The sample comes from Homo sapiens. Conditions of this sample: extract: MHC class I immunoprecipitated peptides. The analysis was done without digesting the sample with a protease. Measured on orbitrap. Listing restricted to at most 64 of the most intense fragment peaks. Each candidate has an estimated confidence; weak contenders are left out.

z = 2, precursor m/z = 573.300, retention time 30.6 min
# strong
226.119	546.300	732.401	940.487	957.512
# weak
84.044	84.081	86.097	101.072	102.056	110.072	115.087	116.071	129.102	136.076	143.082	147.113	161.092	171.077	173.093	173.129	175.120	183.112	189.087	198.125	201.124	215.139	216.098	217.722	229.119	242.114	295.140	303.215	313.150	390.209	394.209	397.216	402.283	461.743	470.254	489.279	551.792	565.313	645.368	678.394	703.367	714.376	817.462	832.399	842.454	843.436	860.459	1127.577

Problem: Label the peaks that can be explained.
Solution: {"Imm-Q-NH3": 84.044, "Imm-Q": 101.072, "a2": 161.092, "b2-H2O": 171.077, "y1": 175.120, "b2": 189.087, "int. PQ-CO": 198.125, "int. QS": 216.098, "int. PQ": 226.119, "int. PQS-H2O": 295.140, "int. PQS": 313.150, "y3": 390.209, "y9-H2O^2+": 470.254, "y4": 489.279, "y5": 546.300, "y6": 645.368, "y7": 732.401, "y8-H2O": 842.454, "y8-NH3": 843.436, "y8": 860.459, "y9-NH3": 940.487, "y9": 957.512}

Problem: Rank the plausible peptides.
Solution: STPQSVGVNTR, probability 0.99

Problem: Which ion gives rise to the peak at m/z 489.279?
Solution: mz=489.279; ion=y4; description=the last 4 residues (VNTR), charge 1+

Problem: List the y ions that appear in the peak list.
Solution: y1, y3, y4, y5, y6, y7, y8 and y9.